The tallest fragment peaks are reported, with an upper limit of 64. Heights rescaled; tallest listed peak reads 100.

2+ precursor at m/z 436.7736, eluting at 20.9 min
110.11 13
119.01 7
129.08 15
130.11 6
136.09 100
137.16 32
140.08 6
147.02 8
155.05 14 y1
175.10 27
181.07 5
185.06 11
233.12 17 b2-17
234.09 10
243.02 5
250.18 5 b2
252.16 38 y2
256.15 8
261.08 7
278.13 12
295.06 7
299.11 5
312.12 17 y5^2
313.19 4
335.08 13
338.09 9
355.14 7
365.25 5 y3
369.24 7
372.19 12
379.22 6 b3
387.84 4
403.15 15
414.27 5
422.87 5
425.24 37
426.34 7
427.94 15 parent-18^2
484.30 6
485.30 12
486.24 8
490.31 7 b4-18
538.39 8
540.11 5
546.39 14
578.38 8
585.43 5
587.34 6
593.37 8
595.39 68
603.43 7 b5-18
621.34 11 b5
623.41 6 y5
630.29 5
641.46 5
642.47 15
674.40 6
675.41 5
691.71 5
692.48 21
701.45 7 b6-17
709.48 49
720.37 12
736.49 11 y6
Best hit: K[Label:13C(6)15N(2)]LEEIPK[Label:13C(6)15N(2)]
Probability correct: 0.85
Modifications: a heavy SILAC label on K1 and a heavy SILAC label on K7
Formula: C27[13C]12H69N5[15N]4O12
Monoisotopic mass: 871.5350 Da
Explained intensity: 20%
Bond coverage: 6 of 6
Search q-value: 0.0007
Protein: 26S proteasome non-ATPase regulatory subunit 12 (PSMD12, O00232)
Location: 295-301
Precursor neutral mass: 871.533 Da
Order not fixed by the main ion series: none

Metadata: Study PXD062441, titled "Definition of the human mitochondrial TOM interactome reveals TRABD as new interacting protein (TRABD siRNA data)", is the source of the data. Sample organism: Homo sapiens. Sample conditions: strain: HEK293 Flp-In T-REx; material: whole cell lysate; medium: SILAC DMEM high glucose with 10% dialyzed FBS; time: 72 h after siRNA transfection; silac mix: TRABD siRNA versus non-targeting siRNA. Proteins were proteolysed with trypsin. Setup: Orbitrap Ascend, HCD. Fragment masses are of low resolution, good to about 0.5 m/z.